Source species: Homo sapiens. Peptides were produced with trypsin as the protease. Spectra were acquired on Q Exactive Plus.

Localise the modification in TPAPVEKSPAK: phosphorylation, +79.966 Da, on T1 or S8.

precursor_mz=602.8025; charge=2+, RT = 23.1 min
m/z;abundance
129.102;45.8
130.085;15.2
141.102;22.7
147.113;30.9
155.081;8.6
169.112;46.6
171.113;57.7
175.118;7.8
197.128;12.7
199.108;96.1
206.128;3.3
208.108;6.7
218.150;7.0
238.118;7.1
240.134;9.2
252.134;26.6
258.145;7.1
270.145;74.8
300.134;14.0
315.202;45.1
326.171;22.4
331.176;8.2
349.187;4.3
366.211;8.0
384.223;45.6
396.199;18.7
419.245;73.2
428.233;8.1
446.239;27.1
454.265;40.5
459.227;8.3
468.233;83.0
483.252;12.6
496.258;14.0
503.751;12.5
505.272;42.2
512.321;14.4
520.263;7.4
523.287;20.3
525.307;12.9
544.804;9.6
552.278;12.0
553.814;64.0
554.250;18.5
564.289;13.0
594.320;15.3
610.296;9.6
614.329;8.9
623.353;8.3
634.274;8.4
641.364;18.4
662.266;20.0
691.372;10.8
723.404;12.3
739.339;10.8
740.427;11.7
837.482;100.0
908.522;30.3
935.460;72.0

The modification is assigned to S8: TPAPVEKS[Phospho]PAK. The assignment to S8 agrees with b2+ at 199.108, b3+ at 270.145 and y8++ at 468.233, while the assignment to T1 does not.

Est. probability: 99%
Matched peaks: 837.482 y8-H3PO4+, 199.108 b2+, 468.233 y8++, 270.145 b3+, 419.245 y8-H3PO4++, 935.460 y8+, 553.814 precursor-H3PO4++, 171.113 a2+, 129.102 y1-H2O+, 384.223 y4-H3PO4+, 315.202 y3+, 454.265 int. PVEK, 147.113 y1+, 908.522 y9-H3PO4+, 252.134 b3-H2O+, 326.171 int. PVE, 641.364 y6-H3PO4+, 130.085 y1-NH3+, 512.321 y5-H3PO4+, 197.128 int. PV, 503.751 y9++, 723.404 b7+, 552.278 y10++, 740.427 y7-H3PO4+, 739.339 y6+, 610.296 y5+, 240.134 int. EK-H2O, 459.227 y8-H2O++, 258.145 int. EK, 218.150 y2+, 349.187 b4-H2O+